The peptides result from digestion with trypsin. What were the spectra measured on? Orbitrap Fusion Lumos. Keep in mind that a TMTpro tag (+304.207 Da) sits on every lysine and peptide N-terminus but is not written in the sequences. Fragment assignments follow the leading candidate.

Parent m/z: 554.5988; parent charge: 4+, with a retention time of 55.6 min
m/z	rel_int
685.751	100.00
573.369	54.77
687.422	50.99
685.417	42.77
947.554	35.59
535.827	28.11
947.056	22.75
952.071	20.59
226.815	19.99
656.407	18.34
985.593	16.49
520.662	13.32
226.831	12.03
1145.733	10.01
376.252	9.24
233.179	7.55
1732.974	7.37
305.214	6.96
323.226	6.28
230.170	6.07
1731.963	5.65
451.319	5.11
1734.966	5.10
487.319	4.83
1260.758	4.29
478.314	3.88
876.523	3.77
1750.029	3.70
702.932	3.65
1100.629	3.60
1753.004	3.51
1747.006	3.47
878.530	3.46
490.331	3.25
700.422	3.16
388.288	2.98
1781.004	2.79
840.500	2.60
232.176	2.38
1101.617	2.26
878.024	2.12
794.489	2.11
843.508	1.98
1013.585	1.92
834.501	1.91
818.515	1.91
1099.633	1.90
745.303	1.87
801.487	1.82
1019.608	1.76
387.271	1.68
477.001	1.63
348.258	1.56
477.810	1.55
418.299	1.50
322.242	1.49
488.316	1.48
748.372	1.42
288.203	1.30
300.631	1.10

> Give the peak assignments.
288.20 is y2 | 387.27 is y3 | 488.32 is y4 | 656.41 is y6 | 1145.73 is y8 | 573.37 is y8²⁺ | 1260.76 is y9 | 376.25 is b1 | 478.31 is b3²⁺ | 535.83 is b4²⁺ | 520.66 is b6³⁺ | 348.26 is a1 | 305.21 is cleaved tag

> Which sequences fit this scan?
AFKN[Deamidated]GKPATVLR, secure, 99%

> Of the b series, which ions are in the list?
b1, b3, b4 and b6.

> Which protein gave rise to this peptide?
Putative K(+)-stimulated pyrophosphate-energized sodium pump (ppa, Q6MMC1), residues 291 to 302.

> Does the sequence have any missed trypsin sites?
Missed after K3; count 1.